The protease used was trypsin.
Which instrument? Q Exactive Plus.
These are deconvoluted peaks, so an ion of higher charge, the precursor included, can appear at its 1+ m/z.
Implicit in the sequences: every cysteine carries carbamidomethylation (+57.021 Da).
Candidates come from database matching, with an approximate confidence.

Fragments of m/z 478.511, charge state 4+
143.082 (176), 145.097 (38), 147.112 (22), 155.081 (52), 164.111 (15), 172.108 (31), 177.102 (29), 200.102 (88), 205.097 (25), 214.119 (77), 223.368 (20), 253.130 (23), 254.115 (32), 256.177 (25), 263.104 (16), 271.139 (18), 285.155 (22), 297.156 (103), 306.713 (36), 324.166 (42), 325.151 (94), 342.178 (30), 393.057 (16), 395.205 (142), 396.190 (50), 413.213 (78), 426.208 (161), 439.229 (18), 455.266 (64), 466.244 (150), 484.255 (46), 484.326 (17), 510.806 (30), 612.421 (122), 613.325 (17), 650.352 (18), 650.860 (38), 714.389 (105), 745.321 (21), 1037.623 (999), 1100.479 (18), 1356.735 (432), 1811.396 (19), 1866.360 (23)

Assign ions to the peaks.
[(147.112, "y1"), (612.421, "y5"), (306.713, "y5^2+"), (1037.623, "y9"), (1356.735, "y12"), (714.389, "y13^2+"), (200.102, "b2"), (271.139, "b3"), (342.178, "b4"), (413.213, "b5"), (484.255, "b6"), (510.806, "y9-NH3^2+"), (253.130, "b3-H2O"), (254.115, "b3-NH3"), (324.166, "b4-H2O"), (325.151, "b4-NH3"), (395.205, "b5-H2O"), (396.190, "b5-NH3"), (466.244, "b6-H2O"), (172.108, "a2"), (143.082, "internal AA"), (155.081, "internal PG"), (177.102, "internal GF-CO"), (205.097, "internal GF"), (214.119, "internal AAA"), (256.177, "internal VR"), (263.104, "internal FD"), (285.155, "internal AAAA"), (426.208, "internal DPGR")]

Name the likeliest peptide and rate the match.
{"QAAAAAAGFDPGRDVRPLK": "secure"}